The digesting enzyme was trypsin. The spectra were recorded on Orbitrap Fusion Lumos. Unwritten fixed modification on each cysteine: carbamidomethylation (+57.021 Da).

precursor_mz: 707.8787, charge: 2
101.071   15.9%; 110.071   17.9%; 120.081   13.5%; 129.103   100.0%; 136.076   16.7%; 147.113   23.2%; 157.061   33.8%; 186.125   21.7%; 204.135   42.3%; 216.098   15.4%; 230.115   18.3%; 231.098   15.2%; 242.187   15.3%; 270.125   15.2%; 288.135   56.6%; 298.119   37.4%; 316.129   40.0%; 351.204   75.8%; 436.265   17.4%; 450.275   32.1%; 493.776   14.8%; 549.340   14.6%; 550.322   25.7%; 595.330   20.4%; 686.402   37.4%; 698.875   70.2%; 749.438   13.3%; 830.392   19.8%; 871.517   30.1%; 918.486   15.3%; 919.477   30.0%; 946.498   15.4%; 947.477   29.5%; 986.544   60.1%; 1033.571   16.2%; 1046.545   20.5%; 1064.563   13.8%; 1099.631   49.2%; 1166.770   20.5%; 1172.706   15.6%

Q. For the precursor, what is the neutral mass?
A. Result 1413.743 Da; calc: (m/z − 1.00728) × 2.

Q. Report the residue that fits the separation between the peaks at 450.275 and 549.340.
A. The interval measures 99.065 and matches valine (V), residue mass 99.068.

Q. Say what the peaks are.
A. immonium H 110.071; immonium F 120.081; y1-18 129.103; y1 147.113; y2-18 186.125; y2 204.135; a2 288.135; b2-18 298.119; b2 316.129; y3 351.204; y8^2+ 436.265; y4 450.275; y9^2+ 493.776; y5 549.340; y10^2+ 550.322; y6 686.402; parent-18^2+ 698.875; y8 871.517; b8-18 947.477; y9 986.544; b9-18 1046.545; b9 1064.563; y10 1099.631

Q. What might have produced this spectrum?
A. EWLDGKHVVFGK
Match confidence: very strong, 99%

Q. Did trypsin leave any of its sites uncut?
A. The peptide has 1, after K6.

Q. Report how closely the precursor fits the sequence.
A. That is an error of +1.7 ppm, since the calculated m/z is 707.8775.

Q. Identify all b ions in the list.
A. b2 and b9.